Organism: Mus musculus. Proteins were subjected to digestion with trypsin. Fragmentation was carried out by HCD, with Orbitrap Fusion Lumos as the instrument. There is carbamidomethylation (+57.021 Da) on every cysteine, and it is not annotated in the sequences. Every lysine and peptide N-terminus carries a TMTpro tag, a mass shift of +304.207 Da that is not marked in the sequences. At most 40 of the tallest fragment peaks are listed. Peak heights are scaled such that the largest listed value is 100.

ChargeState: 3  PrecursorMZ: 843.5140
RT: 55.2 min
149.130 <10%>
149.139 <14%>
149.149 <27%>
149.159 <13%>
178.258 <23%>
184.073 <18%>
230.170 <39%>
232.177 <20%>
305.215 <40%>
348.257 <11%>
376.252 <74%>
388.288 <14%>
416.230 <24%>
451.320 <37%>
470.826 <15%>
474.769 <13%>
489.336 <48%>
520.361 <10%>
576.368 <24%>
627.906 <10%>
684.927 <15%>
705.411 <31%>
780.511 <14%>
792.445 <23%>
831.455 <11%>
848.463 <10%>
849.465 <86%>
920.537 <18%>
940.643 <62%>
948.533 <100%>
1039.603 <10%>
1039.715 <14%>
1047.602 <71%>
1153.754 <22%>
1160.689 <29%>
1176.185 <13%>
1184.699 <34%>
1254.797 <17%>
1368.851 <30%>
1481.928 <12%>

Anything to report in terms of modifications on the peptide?
No reportable modification.

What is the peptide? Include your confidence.
1) AISESGVVINTNVGKK (prob. 0.99)

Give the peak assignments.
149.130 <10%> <?>
149.139 <14%> <?>
149.149 <27%> <?>
149.159 <13%> <?>
178.258 <23%> <?>
184.073 <18%> <?>
230.170 <39%> <?>
232.177 <20%> <?>
305.215 <40%> <whole tag>
348.257 <11%> <a1>
376.252 <74%> <b1>
388.288 <14%> <?>
416.230 <24%> <?>
451.320 <37%> <y1>
470.826 <15%> <y3++>
474.769 <13%> <?>
489.336 <48%> <b2>
520.361 <10%> <y4++>
576.368 <24%> <b3>
627.906 <10%> <y6++>
684.927 <15%> <y7++>
705.411 <31%> <b4>
780.511 <14%> <?>
792.445 <23%> <b5>
831.455 <11%> <b6-H2O>
848.463 <10%> <?>
849.465 <86%> <b6>
920.537 <18%> <a7>
940.643 <62%> <y3>
948.533 <100%> <b7>
1039.603 <10%> <b15++>
1039.715 <14%> <y4>
1047.602 <71%> <b8>
1153.754 <22%> <y5>
1160.689 <29%> <b9>
1176.185 <13%> <?>
1184.699 <34%> <?>
1254.797 <17%> <y6>
1368.851 <30%> <y7>
1481.928 <12%> <y8>

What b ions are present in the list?
b1, b2, b3, b4, b5, b6, b7, b8, b9 and b15.

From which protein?
Carboxylesterase 1C (Ces1c, P23953), residues 243 to 258.

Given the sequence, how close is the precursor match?
theoretical_mz=843.5125; error=+1.8 ppm.